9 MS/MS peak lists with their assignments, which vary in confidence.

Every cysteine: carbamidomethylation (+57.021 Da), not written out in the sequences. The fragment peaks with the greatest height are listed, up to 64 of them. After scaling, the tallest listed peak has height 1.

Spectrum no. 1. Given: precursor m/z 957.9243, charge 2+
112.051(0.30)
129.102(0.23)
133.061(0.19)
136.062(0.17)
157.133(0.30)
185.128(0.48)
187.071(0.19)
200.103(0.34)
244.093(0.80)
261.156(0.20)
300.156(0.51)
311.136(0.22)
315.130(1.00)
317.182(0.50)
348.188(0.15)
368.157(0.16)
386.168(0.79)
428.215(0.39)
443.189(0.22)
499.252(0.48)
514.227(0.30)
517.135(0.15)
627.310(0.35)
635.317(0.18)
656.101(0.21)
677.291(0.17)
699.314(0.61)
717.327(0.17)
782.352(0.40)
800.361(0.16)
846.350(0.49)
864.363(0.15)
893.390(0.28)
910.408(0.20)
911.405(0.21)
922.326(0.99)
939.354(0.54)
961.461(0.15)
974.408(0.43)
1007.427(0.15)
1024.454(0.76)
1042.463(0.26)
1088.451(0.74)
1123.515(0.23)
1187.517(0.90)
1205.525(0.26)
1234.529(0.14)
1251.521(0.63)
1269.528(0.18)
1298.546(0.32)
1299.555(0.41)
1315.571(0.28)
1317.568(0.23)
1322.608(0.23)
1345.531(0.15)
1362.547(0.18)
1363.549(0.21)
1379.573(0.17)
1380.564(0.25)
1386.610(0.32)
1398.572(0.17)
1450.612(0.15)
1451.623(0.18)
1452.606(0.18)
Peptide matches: unknown

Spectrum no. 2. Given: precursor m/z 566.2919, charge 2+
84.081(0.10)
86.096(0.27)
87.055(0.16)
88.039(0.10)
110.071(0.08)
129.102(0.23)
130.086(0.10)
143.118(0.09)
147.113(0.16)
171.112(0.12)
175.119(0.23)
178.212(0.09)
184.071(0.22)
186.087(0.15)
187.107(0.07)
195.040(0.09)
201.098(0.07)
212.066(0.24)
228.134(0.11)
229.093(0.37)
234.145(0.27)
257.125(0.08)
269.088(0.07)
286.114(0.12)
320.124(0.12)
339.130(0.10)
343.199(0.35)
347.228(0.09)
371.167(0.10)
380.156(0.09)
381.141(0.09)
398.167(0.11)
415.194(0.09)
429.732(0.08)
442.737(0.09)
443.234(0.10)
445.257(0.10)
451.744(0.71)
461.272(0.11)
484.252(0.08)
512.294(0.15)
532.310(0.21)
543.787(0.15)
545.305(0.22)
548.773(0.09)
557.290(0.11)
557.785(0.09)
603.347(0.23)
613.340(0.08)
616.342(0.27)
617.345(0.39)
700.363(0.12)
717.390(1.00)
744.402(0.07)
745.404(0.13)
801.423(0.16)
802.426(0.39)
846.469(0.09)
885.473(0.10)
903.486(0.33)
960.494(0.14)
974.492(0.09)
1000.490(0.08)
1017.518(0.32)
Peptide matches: no confident match

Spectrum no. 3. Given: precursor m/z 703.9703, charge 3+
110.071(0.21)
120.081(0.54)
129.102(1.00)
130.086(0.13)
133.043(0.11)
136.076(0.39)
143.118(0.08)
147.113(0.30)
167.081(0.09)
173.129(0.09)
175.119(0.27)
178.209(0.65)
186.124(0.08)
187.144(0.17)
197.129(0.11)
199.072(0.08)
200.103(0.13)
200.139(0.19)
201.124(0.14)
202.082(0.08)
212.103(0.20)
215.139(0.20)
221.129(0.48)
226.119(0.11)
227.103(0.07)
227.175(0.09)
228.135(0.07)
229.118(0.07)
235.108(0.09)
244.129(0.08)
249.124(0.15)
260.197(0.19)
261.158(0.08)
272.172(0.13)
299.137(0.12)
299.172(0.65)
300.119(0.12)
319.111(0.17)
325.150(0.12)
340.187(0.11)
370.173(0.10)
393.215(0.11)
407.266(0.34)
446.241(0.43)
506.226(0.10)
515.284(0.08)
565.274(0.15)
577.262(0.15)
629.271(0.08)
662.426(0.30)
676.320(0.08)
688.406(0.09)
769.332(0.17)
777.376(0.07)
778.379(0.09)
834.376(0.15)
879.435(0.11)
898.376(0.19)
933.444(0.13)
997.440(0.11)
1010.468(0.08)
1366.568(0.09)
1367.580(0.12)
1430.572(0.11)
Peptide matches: unidentified

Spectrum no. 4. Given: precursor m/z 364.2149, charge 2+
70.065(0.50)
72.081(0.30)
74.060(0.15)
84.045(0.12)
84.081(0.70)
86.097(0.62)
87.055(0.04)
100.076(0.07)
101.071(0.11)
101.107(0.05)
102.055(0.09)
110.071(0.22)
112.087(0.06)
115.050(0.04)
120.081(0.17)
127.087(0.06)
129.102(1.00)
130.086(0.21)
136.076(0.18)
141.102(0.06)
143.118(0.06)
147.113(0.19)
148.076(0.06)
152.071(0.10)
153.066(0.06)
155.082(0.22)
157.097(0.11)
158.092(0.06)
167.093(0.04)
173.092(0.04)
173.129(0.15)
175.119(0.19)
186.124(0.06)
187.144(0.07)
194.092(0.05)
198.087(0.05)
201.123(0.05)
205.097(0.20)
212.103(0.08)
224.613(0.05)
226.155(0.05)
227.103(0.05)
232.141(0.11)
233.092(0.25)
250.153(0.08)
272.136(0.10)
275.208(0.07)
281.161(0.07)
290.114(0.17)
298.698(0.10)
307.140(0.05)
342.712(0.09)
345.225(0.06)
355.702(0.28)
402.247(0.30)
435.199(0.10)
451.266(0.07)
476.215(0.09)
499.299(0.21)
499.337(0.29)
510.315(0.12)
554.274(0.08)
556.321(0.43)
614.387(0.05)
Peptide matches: unidentified

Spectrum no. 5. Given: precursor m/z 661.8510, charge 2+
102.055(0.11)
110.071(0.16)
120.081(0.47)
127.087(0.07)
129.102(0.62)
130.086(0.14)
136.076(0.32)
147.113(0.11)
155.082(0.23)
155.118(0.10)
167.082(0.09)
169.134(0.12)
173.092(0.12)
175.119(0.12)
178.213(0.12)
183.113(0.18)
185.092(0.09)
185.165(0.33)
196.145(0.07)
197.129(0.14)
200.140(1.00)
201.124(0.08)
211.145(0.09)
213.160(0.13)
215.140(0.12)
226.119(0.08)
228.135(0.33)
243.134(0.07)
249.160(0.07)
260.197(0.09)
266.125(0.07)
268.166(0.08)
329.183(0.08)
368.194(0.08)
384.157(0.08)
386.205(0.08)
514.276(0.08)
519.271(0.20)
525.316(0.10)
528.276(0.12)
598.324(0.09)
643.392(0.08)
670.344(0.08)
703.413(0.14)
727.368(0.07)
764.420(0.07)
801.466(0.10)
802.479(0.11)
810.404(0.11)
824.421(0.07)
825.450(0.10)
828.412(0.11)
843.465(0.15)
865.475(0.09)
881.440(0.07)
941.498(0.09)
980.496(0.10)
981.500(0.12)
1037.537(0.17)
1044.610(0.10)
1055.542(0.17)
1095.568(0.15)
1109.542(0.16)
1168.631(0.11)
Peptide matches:
* TLAN[+0.9840]QRYTNLK: tentative, 50%
* TLANQ[+0.9840]RYTNLK: speculative, 20%
* TLANQRYTN[+0.9840]LK: speculative, 20%
Fragment assignments, taking the likeliest candidate:
y1-H2O: 129.102
y1-NH3: 130.086
Y immonium: 136.076
y1: 147.113
b2-H2O: 197.129
b2: 215.140
y2: 260.197
b3-H2O: 268.166
y8^2+: 519.271
y8: 1037.537

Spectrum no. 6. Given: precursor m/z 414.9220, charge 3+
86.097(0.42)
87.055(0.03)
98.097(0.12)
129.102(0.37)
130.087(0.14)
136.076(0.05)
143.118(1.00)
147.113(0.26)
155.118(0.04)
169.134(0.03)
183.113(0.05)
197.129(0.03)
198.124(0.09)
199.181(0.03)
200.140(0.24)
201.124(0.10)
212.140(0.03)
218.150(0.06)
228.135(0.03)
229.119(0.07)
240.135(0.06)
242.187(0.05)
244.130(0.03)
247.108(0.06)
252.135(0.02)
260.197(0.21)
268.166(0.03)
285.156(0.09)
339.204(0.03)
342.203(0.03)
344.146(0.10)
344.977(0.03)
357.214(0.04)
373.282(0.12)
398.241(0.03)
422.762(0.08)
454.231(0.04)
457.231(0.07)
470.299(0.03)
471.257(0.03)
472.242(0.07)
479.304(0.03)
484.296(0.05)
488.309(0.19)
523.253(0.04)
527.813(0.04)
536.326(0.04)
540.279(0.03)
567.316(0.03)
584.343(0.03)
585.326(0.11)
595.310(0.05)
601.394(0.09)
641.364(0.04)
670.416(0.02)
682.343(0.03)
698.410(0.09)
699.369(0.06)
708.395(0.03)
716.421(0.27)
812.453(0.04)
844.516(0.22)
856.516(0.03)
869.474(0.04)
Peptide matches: no reliable match

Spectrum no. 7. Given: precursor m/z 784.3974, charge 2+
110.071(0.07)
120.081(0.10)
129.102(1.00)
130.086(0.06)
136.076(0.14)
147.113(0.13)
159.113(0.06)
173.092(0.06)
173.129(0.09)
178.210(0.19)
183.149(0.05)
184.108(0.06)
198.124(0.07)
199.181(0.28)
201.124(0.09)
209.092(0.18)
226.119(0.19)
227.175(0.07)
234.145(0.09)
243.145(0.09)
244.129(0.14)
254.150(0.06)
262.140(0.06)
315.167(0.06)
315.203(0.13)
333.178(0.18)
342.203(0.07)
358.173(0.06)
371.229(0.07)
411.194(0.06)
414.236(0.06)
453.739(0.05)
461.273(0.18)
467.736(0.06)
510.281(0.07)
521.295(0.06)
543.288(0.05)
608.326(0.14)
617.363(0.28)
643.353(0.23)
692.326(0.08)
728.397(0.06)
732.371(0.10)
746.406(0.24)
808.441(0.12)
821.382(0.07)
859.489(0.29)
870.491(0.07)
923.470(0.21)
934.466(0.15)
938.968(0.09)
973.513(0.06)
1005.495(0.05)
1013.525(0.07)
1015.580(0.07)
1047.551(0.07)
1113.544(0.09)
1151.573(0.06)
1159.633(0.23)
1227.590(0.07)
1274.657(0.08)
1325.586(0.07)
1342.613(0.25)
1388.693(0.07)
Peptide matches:
* KN[+0.9840]GT[+79.9663]LIKSYFTSK: tentative, 50%
* KNGT[+79.9663]LIKSYFTSK isolated at M+1: speculative, 25%
* KN[+0.9840]GTLIKSY[+79.9663]FTSK: speculative, 10%
* KN[+0.9840]GTLIKS[+79.9663]YFTSK: speculative, 5%
Fragment assignments, taking the likeliest candidate:
F immonium: 120.081
y1-H2O: 129.102
y1-NH3: 130.086
Y immonium: 136.076
y1: 147.113
b2-H2O: 226.119
y2: 234.145
b2: 244.129
y6-NH3^2+: 358.173
y6: 732.371
b8: 923.470
y8: 973.513

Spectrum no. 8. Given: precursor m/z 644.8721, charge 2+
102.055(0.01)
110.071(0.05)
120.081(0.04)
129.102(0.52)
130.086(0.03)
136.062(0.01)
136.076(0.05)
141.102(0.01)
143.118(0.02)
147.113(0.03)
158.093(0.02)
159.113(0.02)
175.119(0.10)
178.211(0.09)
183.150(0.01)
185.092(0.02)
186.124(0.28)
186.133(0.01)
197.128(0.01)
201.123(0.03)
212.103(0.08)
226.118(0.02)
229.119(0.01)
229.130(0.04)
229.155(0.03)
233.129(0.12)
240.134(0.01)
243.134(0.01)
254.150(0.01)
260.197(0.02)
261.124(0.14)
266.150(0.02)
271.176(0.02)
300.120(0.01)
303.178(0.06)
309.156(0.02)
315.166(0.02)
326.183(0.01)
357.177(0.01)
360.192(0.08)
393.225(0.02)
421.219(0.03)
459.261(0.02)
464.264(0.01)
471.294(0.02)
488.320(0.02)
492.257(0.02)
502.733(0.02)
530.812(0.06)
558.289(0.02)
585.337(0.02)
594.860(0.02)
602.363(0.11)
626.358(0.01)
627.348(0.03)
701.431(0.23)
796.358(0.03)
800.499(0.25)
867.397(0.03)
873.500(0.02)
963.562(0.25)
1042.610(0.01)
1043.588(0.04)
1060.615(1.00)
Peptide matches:
* [+42.0106]-GKPYVVNSLIR isolated at M+1: firm, 99%
Fragment assignments:
Y immonium: 136.076
y1-NH3: 158.093
y1: 175.119
internal-SL: 201.123
internal-PY-CO: 233.129
internal-PY: 261.124
y2-NH3: 271.176
internal-NSL: 315.166
internal-PYV: 360.192
internal-PYVV: 459.261
y4-NH3: 471.294
y4: 488.320
y9^2+: 530.812
y5-NH3: 585.337
y10^2+: 594.860
y5: 602.363
y6: 701.431
y7: 800.499
y8: 963.562
y9-H2O: 1042.610
y9-NH3: 1043.588
y9: 1060.615

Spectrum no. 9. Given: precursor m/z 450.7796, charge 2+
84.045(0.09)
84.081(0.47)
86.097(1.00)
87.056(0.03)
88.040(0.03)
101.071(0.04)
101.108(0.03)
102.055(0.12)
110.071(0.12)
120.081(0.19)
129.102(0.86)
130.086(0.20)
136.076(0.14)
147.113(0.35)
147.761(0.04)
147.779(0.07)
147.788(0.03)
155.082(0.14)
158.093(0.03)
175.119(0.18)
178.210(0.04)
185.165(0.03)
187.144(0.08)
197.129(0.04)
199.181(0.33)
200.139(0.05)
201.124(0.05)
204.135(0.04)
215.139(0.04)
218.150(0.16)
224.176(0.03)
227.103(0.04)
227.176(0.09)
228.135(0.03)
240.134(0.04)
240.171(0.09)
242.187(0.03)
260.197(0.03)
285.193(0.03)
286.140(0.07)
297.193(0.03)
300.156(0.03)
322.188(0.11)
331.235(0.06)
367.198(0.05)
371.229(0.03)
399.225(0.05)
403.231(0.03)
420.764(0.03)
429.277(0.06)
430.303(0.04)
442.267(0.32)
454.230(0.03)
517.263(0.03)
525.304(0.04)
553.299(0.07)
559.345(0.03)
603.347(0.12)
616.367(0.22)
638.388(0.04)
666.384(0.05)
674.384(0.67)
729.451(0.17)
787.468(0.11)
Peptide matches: not identified

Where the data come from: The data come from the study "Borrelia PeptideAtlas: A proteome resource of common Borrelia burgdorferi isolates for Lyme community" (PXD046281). Species: Borreliella burgdorferi. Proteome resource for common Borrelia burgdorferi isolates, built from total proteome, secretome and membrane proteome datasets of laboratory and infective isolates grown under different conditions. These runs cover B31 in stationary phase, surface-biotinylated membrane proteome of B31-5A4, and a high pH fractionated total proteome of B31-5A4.